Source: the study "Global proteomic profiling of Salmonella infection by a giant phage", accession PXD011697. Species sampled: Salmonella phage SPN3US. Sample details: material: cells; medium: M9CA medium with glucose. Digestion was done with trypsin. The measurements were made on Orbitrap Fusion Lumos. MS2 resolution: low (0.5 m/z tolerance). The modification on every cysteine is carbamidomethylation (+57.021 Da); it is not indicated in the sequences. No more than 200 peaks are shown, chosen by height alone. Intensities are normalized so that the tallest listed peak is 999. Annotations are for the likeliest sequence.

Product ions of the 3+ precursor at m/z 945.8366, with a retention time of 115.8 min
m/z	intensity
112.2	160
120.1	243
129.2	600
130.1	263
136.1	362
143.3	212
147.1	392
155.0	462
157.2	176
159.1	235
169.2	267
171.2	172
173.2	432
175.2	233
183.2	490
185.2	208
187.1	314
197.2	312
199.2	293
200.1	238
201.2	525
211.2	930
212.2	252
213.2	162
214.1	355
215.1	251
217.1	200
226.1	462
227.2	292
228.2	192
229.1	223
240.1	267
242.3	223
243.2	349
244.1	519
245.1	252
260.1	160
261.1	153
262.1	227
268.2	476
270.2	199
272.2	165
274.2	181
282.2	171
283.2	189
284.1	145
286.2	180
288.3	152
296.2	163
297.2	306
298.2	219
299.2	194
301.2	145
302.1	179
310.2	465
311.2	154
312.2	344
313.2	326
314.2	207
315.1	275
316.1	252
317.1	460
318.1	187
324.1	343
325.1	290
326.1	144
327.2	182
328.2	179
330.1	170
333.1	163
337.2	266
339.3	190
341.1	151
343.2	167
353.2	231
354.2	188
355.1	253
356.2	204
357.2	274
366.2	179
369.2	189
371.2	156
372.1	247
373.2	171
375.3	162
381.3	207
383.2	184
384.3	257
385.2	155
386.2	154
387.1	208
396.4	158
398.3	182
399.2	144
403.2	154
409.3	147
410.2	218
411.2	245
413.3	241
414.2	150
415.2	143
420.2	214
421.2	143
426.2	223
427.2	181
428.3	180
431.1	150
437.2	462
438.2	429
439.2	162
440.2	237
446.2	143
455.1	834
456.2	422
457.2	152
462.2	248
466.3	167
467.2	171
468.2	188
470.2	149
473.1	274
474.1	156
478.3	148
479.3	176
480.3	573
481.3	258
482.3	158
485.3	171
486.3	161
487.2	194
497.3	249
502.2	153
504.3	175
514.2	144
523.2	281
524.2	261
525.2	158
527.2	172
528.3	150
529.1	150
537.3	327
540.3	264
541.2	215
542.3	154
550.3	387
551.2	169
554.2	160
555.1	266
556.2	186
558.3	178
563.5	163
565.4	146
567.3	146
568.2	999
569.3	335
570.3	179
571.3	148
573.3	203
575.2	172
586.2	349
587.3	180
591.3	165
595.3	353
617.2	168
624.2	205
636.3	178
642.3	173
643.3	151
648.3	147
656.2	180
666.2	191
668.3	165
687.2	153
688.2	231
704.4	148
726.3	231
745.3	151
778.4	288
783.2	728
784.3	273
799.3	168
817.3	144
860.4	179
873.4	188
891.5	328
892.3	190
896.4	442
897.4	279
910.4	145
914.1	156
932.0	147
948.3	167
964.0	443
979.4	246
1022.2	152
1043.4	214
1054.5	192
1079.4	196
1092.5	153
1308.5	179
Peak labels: y1 (147.1) | y2 (260.1) | y3 (317.1) | y4 (480.3) | y5 (595.3) | y6 (726.3) | y7 (783.2) | y8 (896.4) | y9 (1043.4) | y18++ (964.0) | b3 (244.1) | b4 (315.1) | b5 (372.1) | b6 (473.1) | b7 (586.2) | y4-H2O (462.2) | b3-H2O (226.1) | b7-H2O (568.2) | b10-H2O (891.5) | Y immonium (136.1) | b7-H2O isotope (569.3) | b7 isotope (587.3) | y7 isotope (784.3) | b10-H2O isotope (892.3) | y8 isotope (897.4)
Best candidate: AATAGTIPLIPGISTVSELM(ox)LGMDYGLK
Probability: 99%
Not ruled out: none close
Elemental formula: C126H211N29O40S2; Calculated monoisotopic mass: 2834.4810 Da; Precursor mass error: +2.5 ppm; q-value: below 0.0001; Observed mass: 2834.488 Da